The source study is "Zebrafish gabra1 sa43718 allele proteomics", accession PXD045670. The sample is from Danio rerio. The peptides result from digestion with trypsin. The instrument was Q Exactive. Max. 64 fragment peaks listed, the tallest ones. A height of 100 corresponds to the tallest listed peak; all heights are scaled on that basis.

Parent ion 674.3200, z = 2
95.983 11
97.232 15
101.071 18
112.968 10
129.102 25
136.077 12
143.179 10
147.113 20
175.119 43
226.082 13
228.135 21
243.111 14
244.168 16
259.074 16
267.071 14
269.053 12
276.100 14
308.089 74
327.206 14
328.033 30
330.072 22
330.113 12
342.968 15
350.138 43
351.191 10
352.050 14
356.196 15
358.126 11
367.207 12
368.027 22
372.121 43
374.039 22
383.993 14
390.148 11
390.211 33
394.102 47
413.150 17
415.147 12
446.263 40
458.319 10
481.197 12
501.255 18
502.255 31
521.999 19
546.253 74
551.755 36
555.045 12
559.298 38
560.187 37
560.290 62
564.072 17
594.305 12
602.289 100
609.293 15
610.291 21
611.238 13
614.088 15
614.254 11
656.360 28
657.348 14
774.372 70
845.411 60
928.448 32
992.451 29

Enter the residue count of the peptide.
Length: 12 residues.

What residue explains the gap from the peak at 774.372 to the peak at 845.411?
Gap 71.039: alanine (A), residue mass 71.037.

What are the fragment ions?
y1 +R	175.119
y3 +SQ	390.211
y5 +PD	602.289
y7 +TA	774.372
y8 +A	845.411
y9 +M[Oxidation]	992.451
b2 +IN	228.135
b3 +Q	356.196
y9-64	928.448
y10-18^2+	551.755
internal NQM[Oxidation]	390.148
immonium Q	101.071

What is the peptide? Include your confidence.
1. INQM[Oxidation]ATAPDSQR (confidence 99%)

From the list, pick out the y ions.
y1, y3, y5, y7, y8 and y9.

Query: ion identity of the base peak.
mz=602.289; ion=y5; description=the last 5 residues (PDSQR), charge 1+

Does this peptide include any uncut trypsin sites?
No.

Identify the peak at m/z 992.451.
At m/z 992.451: y9, corresponding to the last 9 residues (MATAPDSQR), charge 1+.